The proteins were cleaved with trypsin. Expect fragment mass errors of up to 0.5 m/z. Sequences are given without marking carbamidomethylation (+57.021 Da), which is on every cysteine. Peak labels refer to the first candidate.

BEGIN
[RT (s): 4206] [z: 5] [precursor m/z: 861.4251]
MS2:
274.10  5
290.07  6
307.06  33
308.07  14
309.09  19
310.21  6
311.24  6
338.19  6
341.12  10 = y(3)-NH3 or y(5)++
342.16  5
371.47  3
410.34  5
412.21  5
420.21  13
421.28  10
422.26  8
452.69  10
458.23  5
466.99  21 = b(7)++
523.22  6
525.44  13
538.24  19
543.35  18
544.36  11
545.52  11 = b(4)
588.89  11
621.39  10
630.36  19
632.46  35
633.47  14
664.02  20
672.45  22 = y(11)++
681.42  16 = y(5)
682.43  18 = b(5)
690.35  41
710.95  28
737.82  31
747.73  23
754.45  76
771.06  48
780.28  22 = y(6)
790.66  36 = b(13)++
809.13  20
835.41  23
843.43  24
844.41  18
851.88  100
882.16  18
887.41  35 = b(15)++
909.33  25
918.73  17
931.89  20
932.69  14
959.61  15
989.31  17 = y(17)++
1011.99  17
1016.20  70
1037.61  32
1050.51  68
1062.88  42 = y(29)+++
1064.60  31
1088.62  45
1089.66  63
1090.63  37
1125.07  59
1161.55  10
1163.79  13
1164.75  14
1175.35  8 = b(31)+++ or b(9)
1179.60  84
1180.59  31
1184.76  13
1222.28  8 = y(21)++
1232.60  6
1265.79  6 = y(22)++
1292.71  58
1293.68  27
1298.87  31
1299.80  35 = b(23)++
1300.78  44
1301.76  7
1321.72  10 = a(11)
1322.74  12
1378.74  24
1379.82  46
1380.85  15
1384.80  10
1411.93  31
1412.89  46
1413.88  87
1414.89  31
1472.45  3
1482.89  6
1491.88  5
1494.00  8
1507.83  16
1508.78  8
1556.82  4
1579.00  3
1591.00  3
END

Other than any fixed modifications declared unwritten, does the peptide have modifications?
No reportable modification.

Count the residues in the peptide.
37 amino acid residues.

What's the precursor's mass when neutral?
Result 4302.089 Da; calc: (m/z − 1.00728) × 5.

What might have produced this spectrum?
LRQFHLHWGSSDDHGSEHTVDGVKYAAELHLVHWNPK
P(correct): 0.99